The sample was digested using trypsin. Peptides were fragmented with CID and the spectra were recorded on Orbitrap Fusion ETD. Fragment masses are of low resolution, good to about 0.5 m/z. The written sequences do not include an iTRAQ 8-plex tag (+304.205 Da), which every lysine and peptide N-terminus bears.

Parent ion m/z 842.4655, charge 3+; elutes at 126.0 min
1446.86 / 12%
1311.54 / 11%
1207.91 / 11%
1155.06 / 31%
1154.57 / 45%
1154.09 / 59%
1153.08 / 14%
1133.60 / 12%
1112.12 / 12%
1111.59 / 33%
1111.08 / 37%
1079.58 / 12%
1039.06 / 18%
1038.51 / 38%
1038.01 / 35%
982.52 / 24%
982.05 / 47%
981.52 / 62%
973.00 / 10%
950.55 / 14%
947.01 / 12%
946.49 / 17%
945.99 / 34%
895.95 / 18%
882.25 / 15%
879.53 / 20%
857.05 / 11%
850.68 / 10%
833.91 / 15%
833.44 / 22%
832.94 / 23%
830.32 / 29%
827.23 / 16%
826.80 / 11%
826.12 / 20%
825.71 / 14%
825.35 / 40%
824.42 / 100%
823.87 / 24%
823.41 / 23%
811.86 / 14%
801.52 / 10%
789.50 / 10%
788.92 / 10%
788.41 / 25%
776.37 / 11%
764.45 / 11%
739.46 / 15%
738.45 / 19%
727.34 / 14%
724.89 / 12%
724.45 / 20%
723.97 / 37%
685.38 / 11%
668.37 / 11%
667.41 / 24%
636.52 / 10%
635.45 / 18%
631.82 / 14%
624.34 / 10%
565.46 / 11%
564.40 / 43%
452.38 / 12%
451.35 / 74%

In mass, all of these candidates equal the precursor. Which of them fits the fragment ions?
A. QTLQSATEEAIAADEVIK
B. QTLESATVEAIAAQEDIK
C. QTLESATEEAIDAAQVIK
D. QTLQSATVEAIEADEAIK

D, peptide QTLQSATVEAIEADEAIK.

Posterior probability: 99%
Peaks accounted for: b13^2 = 824.42 | y1 = 451.35 | b16^2 = 981.52 | y2 = 564.40 | b17^2 = 1038.51 | b11^2 = 723.97 | b15^2 = 945.99 | b10^2 = 667.41 | y13^2 = 832.94 | y5 = 879.53 | y3 = 635.45 | b9^2 = 631.82 | y6 = 950.55 | y1 13C = 452.38 | b8 = 1133.60 | y7 = 1079.58 | b11 = 1446.86 | y4 = 764.45 | y2 13C = 565.46 | y3 13C = 636.52